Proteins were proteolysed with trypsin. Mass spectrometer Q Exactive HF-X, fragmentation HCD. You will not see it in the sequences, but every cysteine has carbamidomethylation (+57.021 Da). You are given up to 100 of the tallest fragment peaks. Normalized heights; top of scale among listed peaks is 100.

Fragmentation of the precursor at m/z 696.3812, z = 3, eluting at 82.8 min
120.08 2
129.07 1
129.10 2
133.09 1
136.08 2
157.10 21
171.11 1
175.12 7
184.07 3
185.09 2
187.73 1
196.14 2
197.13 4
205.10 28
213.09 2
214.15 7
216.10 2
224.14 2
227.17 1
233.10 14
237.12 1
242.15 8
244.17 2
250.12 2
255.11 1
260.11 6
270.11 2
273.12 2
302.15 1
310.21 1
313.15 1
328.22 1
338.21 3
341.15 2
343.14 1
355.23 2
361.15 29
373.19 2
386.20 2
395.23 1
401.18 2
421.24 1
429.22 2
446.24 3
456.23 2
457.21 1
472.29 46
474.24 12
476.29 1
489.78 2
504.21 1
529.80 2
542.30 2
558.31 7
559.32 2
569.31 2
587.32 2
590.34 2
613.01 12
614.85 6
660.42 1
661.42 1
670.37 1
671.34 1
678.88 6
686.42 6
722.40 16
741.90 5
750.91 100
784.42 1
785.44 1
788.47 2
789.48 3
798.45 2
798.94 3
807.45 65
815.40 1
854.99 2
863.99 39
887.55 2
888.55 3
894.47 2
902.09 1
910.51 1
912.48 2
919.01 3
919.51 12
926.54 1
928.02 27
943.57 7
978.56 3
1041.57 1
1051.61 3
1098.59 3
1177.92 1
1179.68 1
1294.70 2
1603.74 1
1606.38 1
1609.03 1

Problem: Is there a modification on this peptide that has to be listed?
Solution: No, none.

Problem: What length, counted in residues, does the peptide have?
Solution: 19 residues long.

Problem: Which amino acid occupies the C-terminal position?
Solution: Arginine [R].

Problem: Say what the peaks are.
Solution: y1+ (175.12), y4+ (476.29), y6+ (686.42), y8+ (943.57), y8++ (472.29), y9++ (529.80), y10++ (558.31), y11++ (614.85), y12++ (678.88), y13++ (722.40), y14++ (750.91), y15++ (807.45), y16++ (863.99), y17++ (928.02), b2+ (233.10), b3+ (361.15), b4+ (474.24), b5+ (587.32), y8-NH3+ (926.54), y9-NH3+ (1041.57), y10-NH3+ (1098.59), y12-NH3++ (670.37), y14-H2O++ (741.90), y15-H2O++ (798.45), y15-NH3++ (798.94), y16-H2O++ (854.99), y17-H2O++ (919.01), y17-NH3++ (919.51), b3-H2O+ (343.14), b4-H2O+ (456.23), b4-NH3+ (457.21), b5-H2O+ (569.31), a2+ (205.10), a4+ (446.24), a5+ (559.32), internal LG (171.11), internal QL-CO (214.15), internal SQ (216.10), internal LL (227.17), internal QL (242.15), internal GSQ-H2O (255.11), internal MQ (260.11), internal GSQ (273.12), internal QLL (355.23), internal MQL (373.19), internal LGSQ (386.20)

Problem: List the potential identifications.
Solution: {"TMQLLGSQIGDTRPISLTR": "confident, 99%"}